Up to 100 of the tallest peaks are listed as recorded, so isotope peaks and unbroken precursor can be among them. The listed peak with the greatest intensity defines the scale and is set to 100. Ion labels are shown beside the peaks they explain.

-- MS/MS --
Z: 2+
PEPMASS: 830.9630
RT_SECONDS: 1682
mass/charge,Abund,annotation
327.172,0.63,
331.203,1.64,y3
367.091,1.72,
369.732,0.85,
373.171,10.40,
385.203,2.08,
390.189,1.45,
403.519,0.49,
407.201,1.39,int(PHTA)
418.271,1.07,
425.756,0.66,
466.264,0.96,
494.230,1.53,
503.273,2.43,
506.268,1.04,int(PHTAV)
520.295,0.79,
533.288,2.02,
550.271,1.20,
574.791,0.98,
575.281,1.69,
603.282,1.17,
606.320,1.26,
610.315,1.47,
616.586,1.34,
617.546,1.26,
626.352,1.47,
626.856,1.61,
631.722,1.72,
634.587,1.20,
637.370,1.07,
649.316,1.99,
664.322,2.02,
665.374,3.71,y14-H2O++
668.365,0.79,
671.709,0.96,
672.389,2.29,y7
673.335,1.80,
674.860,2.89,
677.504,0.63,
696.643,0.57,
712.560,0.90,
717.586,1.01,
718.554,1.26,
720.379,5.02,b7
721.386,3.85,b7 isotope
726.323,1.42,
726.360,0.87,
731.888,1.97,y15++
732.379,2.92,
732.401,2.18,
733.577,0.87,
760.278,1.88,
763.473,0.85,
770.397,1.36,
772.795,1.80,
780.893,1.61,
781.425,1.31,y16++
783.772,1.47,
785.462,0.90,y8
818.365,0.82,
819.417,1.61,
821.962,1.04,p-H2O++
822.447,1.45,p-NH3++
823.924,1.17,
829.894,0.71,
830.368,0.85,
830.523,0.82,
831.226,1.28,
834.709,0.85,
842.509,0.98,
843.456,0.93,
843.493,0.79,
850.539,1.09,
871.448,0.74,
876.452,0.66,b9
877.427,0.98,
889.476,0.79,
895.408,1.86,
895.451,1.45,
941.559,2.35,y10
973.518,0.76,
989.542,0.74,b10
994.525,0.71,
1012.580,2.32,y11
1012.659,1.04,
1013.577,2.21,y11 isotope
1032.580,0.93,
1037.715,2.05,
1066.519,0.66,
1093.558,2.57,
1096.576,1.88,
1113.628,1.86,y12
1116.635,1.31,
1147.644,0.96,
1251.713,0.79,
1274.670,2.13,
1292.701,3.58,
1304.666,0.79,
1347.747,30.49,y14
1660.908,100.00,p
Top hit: VVDPHTAVGLAAAQGVR [firm]
Formula: C72H121N23O22; Theoretical neutral mass: 1659.9057 Da; Mass error: +3.5 ppm; Bonds covered: 9 of 16; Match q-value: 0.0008; Taxon: Caulobacter vibrioides; Neutral mass: 1659.911 Da; Cleavage: one end was not made by the enzyme

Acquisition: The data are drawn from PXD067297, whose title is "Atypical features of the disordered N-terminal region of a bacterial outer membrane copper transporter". Organism of origin: Caulobacter vibrioides NA1000. Sample conditions: strain: NA1000; medium: PYE. For digestion, trypsin was used. Acquisition instrument: timsTOF Pro.